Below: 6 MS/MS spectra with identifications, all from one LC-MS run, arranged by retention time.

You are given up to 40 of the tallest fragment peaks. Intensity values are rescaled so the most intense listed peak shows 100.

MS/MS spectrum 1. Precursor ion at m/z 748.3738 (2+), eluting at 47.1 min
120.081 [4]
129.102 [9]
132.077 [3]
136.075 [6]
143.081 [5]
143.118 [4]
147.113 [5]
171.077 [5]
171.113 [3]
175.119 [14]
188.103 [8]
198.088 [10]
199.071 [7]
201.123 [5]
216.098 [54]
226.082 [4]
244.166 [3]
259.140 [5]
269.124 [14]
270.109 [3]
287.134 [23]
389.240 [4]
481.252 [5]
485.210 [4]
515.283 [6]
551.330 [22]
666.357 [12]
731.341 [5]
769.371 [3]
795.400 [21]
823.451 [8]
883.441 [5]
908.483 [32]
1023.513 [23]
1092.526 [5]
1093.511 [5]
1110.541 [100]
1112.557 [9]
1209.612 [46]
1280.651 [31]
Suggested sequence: NTAVSDIEDTFKR (confidence 99%)
Labelled peaks: 175.119 y1, 551.330 y4, 666.357 y5, 795.400 y6, 908.483 y7, 1023.513 y8, 1110.541 y9, 1209.612 y10, 1280.651 y11, 216.098 b2, 287.134 b3, 1092.526 y9-H2O, 1093.511 y9-NH3, 198.088 b2-H2O, 199.071 b2-NH3, 269.124 b3-H2O, 270.109 b3-NH3, 188.103 a2, 259.140 a3, 143.118 int(AV-CO), 171.113 int(AV), 120.081 immonium F

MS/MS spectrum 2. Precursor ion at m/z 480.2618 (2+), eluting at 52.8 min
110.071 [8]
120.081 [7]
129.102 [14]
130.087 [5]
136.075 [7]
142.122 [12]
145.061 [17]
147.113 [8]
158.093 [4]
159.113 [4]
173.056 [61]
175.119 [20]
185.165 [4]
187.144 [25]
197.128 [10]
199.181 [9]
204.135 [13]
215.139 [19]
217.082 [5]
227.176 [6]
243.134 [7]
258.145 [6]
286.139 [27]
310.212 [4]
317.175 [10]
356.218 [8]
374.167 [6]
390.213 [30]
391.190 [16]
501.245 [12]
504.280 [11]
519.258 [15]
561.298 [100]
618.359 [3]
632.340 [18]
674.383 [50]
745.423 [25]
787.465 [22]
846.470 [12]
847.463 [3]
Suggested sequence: AVDISIEGR (confidence 90%)
Labelled peaks: 175.119 y1, 561.298 y5, 674.383 y6, 286.139 b3, 158.093 y1-NH3, 258.145 a3
Further peaks fit a co-eluting peptide: ITLIEWGK (2+, m/z 480.28): 147.113 y1, 204.135 y2, 215.139 b2, 390.213 y3, 519.258 y4, 632.340 y5, 745.423 y6, 846.470 y7

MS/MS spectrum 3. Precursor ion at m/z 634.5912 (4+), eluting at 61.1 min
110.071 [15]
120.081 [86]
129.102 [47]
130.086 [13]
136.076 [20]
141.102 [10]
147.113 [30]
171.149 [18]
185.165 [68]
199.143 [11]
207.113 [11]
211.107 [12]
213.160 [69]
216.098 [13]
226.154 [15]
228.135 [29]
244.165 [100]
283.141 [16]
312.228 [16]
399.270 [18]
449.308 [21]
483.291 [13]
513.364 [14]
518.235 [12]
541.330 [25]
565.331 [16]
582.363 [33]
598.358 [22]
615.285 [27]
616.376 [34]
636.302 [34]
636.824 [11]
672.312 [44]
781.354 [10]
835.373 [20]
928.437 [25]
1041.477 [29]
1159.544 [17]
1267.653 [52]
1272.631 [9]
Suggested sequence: VLVVGNPANTNALIC(cam)SHYAPSIPK (confidence 90%)
Labelled peaks: 147.113 y1, 244.165 y2, 541.330 y5, 1159.544 y10, 1272.631 y11, 636.824 y11^2+, 213.160 b2, 312.228 b3, 582.363 b6, 129.102 y1-H2O, 130.086 y1-NH3, 226.154 y2-H2O, 565.331 b6-NH3, 185.165 a2, 171.149 int(VV-CO), 199.143 int(VV), 216.098 int(NT), 283.141 int(NPA), 110.071 immonium H, 136.076 immonium Y

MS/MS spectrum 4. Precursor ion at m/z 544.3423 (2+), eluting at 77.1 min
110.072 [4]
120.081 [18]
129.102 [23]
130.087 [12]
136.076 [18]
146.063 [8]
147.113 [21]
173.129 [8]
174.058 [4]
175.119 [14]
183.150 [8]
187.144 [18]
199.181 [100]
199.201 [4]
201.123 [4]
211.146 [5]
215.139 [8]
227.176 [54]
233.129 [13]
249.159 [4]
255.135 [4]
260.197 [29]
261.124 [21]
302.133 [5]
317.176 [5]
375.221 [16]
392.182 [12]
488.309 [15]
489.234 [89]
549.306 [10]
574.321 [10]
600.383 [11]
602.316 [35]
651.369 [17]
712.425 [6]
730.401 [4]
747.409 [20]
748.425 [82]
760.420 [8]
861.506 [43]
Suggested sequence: LILPYLDIK (confidence 99%)
Labelled peaks: 147.113 y1, 260.197 y2, 375.221 y3, 488.309 y4, 651.369 y5, 748.425 y6, 861.506 y7, 227.176 b2, 129.102 y1-H2O, 130.087 y1-NH3, 199.181 a2, 183.150 int(LP-CO), 211.146 int(LP), 233.129 int(PY-CO), 261.124 int(PY), 392.182 int(YLD), 489.234 int(PYLD), 602.316 int(PYLDI), 136.076 immonium Y

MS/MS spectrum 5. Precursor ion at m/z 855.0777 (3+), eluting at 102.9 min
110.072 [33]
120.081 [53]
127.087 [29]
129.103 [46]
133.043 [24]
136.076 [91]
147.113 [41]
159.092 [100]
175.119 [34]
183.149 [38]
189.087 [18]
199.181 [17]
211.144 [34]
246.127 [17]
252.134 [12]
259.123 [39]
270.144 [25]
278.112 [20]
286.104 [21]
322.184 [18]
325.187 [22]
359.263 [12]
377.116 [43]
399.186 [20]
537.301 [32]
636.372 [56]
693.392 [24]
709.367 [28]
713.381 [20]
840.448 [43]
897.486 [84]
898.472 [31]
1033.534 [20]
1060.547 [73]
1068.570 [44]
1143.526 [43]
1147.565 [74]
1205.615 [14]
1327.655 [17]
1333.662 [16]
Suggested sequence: SEC(cam)INPIVSTEWSYGGFNYLVK (confidence 90%)
Labelled peaks: 147.113 y1, 359.263 y3, 636.372 y5, 840.448 y7, 897.486 y8, 1060.547 y9, 1147.565 y10, 1333.662 y11, 377.116 b3, 129.103 y1-H2O, 189.087 a2, 183.149 int(PI-CO), 211.144 int(PI), 278.112 int(NY), 325.187 int(INP), 120.081 immonium F, 133.043 immonium C(cam), 136.076 immonium Y, 159.092 immonium W

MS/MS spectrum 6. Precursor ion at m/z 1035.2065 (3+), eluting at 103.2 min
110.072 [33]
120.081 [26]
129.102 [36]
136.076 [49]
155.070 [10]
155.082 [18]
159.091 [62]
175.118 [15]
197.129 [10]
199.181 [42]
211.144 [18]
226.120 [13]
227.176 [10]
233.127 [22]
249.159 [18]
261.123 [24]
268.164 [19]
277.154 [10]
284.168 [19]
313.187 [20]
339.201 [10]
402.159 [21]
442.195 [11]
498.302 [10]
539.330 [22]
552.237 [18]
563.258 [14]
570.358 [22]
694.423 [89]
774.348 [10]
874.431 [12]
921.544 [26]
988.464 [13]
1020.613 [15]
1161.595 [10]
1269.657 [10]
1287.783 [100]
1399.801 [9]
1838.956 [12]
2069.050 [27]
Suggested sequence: IIWYDVDTMQPYYQPGLVNIPVTLHK (confidence 90%)
Labelled peaks: 284.168 y2, 498.302 y4, 694.423 y6, 921.544 y8, 1020.613 y9, 1287.783 y12, 227.176 b2, 129.102 y1-H2O, 339.201 y6-NH3^2+, 988.464 b8-H2O, 199.181 a2, 155.082 int(PG), 197.129 int(PV), 211.144 int(IP), 233.127 int(PY-CO), 261.123 int(PY), 268.164 int(PGL), 110.072 immonium H, 136.076 immonium Y, 159.091 immonium W

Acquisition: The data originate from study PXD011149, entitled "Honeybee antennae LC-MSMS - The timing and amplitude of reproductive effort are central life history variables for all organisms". Species of origin: Apis mellifera. Cleavage enzyme: trypsin. The peptides were measured on Q Exactive.